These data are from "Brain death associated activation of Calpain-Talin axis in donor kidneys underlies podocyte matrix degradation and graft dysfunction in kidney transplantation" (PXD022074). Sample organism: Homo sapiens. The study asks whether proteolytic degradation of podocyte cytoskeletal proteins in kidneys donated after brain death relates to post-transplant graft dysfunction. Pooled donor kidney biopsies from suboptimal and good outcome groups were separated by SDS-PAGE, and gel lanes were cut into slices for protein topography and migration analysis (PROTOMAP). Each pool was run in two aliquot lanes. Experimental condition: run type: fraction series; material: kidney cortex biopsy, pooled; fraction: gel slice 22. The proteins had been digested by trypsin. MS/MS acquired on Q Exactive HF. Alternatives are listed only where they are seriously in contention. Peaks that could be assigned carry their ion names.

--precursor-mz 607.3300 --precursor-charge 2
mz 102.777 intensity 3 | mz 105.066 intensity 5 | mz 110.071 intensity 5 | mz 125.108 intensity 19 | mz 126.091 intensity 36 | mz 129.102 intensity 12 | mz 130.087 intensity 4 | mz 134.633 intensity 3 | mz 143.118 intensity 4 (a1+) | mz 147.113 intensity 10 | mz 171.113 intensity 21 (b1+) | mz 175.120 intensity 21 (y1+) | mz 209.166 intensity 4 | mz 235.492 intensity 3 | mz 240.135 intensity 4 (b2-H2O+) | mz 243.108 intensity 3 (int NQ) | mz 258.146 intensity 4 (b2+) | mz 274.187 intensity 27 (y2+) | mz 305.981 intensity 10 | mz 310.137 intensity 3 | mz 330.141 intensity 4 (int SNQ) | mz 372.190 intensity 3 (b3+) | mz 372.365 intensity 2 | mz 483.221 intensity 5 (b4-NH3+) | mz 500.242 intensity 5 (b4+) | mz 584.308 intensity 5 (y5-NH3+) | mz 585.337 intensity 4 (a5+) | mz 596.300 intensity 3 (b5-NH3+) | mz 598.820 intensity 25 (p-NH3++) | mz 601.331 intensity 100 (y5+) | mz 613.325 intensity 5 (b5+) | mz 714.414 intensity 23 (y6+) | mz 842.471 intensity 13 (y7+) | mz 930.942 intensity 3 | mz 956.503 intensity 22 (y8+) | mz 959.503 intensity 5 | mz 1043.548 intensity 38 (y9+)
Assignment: [Acetyl]-KSNQIPTEVR
Confidence: 90%
Close rivals: none
Mods: acetylation on the N-terminus | Chemical formula: C51H88N16O18 | Monoisotopic mass: 1212.6463 Da | Error: -0.7 ppm | Share of listed intensity explained: 73% | Protein match: FUN14 domain-containing protein 2 (FUNDC2, Q9BWH2) | Position in protein: 150-159 | Measured neutral mass: 1212.645 Da | Order taken from the database: P6-E8